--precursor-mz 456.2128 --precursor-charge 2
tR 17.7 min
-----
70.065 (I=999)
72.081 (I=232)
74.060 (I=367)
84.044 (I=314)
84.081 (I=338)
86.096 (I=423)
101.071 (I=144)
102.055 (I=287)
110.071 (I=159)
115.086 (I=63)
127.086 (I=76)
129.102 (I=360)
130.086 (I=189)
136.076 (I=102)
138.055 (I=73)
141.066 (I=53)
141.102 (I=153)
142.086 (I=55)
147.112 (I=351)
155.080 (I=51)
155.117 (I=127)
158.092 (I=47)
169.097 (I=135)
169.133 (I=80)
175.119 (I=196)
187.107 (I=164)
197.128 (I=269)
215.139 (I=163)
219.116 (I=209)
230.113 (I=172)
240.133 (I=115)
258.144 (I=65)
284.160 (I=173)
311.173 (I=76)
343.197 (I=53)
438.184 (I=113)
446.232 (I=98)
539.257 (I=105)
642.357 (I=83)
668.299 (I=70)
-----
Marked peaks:
mz,ion
147.112,y1 +K
129.102,y1-H2O
130.086,y1-NH3
258.144,y2-H2O
219.116,a2
72.081,Imm-V
84.044,Imm-E-H2O
84.081,Imm-K-NH3
86.096,Imm-L/I
102.055,Imm-E
Top hit: M(ox)VEM(ox)LEK - about even, 60% / another sequence or form - about even, 40%
Neutral mass: 910.411 Da

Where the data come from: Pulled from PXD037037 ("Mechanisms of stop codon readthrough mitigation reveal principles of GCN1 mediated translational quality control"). Species in the dataset: Caenorhabditis elegans and Homo sapiens. The protease used was trypsin. The measurements used Q Exactive HF as the mass spectrometer and HCD for fragmentation.